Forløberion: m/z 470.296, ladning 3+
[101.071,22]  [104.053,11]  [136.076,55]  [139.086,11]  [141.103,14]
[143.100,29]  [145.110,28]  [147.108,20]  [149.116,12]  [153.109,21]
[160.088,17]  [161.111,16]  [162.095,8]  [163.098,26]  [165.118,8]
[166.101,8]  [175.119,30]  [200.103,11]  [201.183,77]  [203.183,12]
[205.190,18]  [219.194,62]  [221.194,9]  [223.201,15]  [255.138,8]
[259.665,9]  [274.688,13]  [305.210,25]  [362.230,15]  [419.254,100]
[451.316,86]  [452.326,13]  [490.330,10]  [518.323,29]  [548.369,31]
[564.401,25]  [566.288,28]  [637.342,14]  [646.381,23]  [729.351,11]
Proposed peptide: [iTRAQ8plex]-NNLAQLK[iTRAQ8plex]
Certainty: 0.99
Other possibilities: -
Molecular formula: C48[13C]14H109N17[15N]2O17
Cleavages seen: 4 of 6
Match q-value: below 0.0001
Neutral mass: 1407.866 Da
Peak annotations: 451.316 (y(1)), 564.401 (y(2)), 419.254 (b(1)), 646.381 (b(3)), 101.071 (immonium Q), 305.210 (intact tag)

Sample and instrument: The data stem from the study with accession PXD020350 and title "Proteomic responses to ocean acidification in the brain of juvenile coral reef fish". The sample is from Acanthochromis polyacanthus. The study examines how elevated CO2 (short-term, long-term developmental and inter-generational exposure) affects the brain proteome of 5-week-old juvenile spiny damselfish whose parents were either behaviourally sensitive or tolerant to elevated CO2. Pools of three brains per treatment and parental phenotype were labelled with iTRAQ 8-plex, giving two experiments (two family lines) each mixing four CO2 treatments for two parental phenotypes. The sample: material: whole brain; time: juvenile, 5 weeks old; extract: protein, tryptic peptides, SCX fractionated; mixed channels: control and elevated CO2 (short-term, long-term, inter-generational) for sensitive and tolerant parental phenotypes. Digestion enzyme: trypsin. What were the spectra measured on? Q Exactive HF.